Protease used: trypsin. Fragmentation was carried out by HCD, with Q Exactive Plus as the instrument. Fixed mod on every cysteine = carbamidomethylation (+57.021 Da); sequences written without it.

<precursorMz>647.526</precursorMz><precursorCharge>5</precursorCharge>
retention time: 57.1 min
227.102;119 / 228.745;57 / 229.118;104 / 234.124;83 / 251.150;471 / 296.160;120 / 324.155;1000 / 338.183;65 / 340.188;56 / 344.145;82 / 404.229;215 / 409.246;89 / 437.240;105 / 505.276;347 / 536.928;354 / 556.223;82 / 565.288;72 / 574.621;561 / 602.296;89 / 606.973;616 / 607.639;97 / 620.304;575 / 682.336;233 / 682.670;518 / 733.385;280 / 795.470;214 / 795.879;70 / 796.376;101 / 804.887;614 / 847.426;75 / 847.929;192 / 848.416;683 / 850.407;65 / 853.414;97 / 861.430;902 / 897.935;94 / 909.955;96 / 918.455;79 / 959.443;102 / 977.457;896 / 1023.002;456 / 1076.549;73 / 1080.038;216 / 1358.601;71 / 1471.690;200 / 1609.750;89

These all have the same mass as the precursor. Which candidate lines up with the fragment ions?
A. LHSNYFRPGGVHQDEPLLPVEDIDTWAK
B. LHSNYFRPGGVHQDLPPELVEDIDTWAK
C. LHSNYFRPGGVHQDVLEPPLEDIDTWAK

B (LHSNYFRPGGVHQDLPPELVEDIDTWAK). b and y ions with a match: 12 for A, 17 for B and 13 for C.

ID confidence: very strong
Ions assigned: 324.155 int(PPE); 861.430 b15++; 977.457 y8; 848.416 y7; 606.973 b16+++; 804.887 b14++; 620.304 y5; 574.621 b15+++; 682.670 b18+++ 13C; 251.150 b2; 1023.002 b18++; 536.928 b14+++; 505.276 y4; 733.385 y6; 682.336 b18+++; 404.229 y3; 227.102 int(PE); 437.240 int(LPPE); 229.118 int(DL); 959.443 y8-H2O; 796.376 b14-NH3++; 909.955 b16++; 602.296 y5-H2O; 344.145 int(VED); 918.455 b7; 795.879 b14-H2O++; 338.183 b3; 340.188 int(PEL)